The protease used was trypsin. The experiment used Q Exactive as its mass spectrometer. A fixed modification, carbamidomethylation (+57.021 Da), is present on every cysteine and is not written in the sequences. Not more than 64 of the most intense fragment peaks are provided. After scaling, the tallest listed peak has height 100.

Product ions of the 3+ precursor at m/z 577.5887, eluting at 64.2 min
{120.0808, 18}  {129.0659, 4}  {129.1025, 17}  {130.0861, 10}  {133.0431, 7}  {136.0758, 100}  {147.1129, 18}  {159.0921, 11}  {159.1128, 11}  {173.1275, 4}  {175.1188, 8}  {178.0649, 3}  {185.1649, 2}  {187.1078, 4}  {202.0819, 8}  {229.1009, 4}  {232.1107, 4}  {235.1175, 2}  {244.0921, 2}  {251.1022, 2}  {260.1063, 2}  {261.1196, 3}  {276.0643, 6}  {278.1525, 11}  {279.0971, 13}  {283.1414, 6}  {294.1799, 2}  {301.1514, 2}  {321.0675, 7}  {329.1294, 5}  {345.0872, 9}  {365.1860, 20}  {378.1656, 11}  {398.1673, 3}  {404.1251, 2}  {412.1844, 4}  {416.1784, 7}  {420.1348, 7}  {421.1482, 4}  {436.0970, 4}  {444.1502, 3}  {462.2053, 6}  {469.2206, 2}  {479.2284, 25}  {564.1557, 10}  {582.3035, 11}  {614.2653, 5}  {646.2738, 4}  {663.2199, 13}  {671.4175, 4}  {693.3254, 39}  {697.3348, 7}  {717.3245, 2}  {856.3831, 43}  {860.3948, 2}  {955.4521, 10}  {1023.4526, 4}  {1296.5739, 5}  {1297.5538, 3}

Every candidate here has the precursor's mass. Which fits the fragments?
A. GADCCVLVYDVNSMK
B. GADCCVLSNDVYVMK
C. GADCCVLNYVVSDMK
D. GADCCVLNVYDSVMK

GADCCVLVYDVNSMK, labeled A. Matched b and y ions per candidate: 12 for A, 8 for B, 8 for C and 8 for D.

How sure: secure, 99%
Annotated peaks:
* 147.1129 = y1
* 278.1525 = y2
* 365.1860 = y3
* 479.2284 = y4
* 693.3254 = y6
* 856.3831 = y7
* 955.4521 = y8
* 129.0659 = b2
* 244.0921 = b3
* 404.1251 = b4
* 564.1557 = b5
* 663.2199 = b6
* 129.1025 = y1-H2O
* 130.0861 = y1-NH3
* 462.2053 = y4-NH3
* 469.2206 = y8-H2O++
* 202.0819 = internal NS
* 232.1107 = internal CV-CO
* 251.1022 = internal YD-CO
* 260.1063 = internal CV
* 276.0643 = internal DC
* 279.0971 = internal YD
* 283.1414 = internal VNS-H2O
* 301.1514 = internal VNS
* 321.0675 = internal CC
* 378.1656 = internal VYD
* 416.1784 = internal DVNS
* 420.1348 = internal CCV
* 436.0970 = internal DCC
* 133.0431 = immonium C(cam)
* 136.0758 = immonium Y